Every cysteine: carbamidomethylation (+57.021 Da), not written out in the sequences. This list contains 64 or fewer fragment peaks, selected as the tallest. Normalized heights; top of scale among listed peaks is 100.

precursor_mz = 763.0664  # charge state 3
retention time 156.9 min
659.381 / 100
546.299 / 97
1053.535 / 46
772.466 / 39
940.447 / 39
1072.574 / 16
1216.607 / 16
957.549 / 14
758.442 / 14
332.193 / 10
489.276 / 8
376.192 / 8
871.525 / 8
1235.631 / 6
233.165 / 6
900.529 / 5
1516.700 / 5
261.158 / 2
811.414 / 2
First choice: LFVEHGQEIYNGQIIGLNSR
Match confidence: moderate
Next best: LFIEHGQDIYNGQIIGLNSR - very weak
The evidence is split between these peptides.
Observed mass: 2286.177 Da
What each peak is under the best match: y6 (659.38), y5 (546.30), b9 (1053.54), y7 (772.47), b8 (940.45), b10 (1216.61), y9 (957.55), b4 (489.28), y3 (376.19), a2 (233.17), y8 (900.53), b2 (261.16), b7 (811.41)

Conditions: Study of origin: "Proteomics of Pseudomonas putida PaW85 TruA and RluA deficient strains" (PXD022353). The sample under study is from Pseudomonas putida KT2440. Proteolysis: trypsin. Spectra from LTQ Orbitrap XL.